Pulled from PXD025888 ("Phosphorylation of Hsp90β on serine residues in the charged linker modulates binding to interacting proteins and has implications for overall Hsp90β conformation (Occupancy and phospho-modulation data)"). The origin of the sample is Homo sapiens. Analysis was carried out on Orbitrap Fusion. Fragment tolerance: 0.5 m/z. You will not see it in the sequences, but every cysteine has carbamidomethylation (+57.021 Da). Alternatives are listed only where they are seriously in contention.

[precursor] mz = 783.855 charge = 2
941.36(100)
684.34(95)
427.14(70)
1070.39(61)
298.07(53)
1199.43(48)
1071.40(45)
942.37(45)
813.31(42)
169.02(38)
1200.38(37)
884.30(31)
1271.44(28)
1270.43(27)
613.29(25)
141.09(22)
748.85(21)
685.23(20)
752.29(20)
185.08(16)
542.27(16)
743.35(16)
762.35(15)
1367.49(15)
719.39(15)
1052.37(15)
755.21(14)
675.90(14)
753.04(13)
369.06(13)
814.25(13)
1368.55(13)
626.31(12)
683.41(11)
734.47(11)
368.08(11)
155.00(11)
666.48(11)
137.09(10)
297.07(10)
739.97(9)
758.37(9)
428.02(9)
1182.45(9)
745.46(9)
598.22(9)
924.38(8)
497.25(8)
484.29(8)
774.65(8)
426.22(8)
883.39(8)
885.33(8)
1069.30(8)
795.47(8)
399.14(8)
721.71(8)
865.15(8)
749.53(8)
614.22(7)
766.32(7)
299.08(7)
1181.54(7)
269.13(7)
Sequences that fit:
* AGAPAEEGAEAADNQR(+10) - high, 99%
Calculated monoisotopic mass: 1565.6945 Da; Bonds covered: 12 of 15; Protein: Coiled-coil domain-containing protein 8 (CCDC8, Q9H0W5); Location: 345-360; Residues the ladder does not order: A1-A3, N14-Q15
What each peak is:
- y1 +R(+10), 185.08
- y3 +NQ, 427.14
- y4 +D, 542.27
- y5 +A, 613.29
- y7 +EA, 813.31
- y8 +A, 884.30
- y9 +G, 941.36
- y10 +E, 1070.39
- y11 +E, 1199.43
- y12 +A, 1270.43
- y13 +P, 1367.49
- b4, 297.07
- b5 +A, 368.08
- b6 +E, 497.25
- b7 +E, 626.31
- b10 +GAE, 883.39
- y9-17, 924.38
- y10-18, 1052.37
- y11-18, 1181.54
- y11-17, 1182.45
- b10-18, 865.15
- a4, 269.13
- a7, 598.22
- y6 or y13^2+, 684.34
- p-18^2+, 774.65
- y3 isotope, 428.02
- y5 isotope, 614.22
- y7 isotope, 814.25
- y8 isotope, 885.33
- y9 isotope, 942.37
- y10 isotope, 1071.40
- y11 isotope, 1200.38
- y13 isotope, 1368.55